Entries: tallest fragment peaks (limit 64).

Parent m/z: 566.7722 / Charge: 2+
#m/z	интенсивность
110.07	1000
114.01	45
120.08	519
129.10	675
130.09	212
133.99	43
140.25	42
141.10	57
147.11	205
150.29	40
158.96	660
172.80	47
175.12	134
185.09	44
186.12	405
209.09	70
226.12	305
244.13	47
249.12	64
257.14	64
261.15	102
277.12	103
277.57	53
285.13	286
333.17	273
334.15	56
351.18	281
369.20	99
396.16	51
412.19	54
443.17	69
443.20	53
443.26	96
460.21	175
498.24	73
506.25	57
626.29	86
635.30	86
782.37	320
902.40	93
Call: NVHFESSANK, probability 0.99
Modified residues: none
Explained intensity: 71%
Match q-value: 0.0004
Source protein: Uncharacterized protein (HMPREF9195_01048, A0AA87TFA0)
Residues whose order the peaks leave open: N1-V2, S6-A8
Labelled peaks: H immonium 110.07, F immonium 120.08, y1-H2O 129.10, y1-NH3 130.09, y1 147.11, a2 186.12, y2-NH3 244.13, int(FE-CO) 249.12, int(HF-CO) 257.14, y2 261.15, int(FE) 277.12, int(HF) 285.13, b3-H2O 333.17, b3-NH3 334.15, b3 351.18, y8++ 460.21, b4 498.24, y5 506.25, y6 635.30, y7 782.37, y8-NH3 902.40

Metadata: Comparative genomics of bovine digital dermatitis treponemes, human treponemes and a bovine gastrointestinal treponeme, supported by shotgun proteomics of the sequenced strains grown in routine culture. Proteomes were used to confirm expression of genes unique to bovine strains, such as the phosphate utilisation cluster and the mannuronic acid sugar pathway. Recorded for this sample: material: cell pellet. For digestion, trypsin was used. Which instrument? Q Exactive.